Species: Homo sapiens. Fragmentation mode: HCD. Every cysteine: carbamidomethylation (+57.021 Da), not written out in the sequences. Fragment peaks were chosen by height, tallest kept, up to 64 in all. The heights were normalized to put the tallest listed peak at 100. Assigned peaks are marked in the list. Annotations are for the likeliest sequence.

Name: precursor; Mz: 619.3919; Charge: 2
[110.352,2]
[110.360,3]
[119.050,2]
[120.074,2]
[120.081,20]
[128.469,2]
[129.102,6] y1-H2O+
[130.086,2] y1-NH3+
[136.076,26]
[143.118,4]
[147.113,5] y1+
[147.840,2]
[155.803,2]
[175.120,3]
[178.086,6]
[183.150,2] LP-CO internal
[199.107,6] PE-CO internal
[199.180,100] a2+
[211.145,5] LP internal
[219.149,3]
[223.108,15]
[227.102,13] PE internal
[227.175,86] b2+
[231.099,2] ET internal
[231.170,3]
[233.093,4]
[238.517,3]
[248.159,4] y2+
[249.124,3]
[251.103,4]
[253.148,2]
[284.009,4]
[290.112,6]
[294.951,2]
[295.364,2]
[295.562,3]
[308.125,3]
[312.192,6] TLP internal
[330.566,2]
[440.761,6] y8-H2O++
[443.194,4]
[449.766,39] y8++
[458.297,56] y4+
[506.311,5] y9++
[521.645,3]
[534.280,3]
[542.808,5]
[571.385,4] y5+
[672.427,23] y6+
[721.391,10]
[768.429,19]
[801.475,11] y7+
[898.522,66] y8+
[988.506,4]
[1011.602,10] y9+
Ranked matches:
1. LILPETLPLTK, 99%
Molecular formula: C59H104N12O16; Monoisotopic mass: 1236.7693 Da; Source protein: Cyclic AMP-responsive element-binding protein 3 (CREB3, O43889); Position in protein: 135-145; Species: Homo sapiens; Order not fixed by the main ion series: P8-L9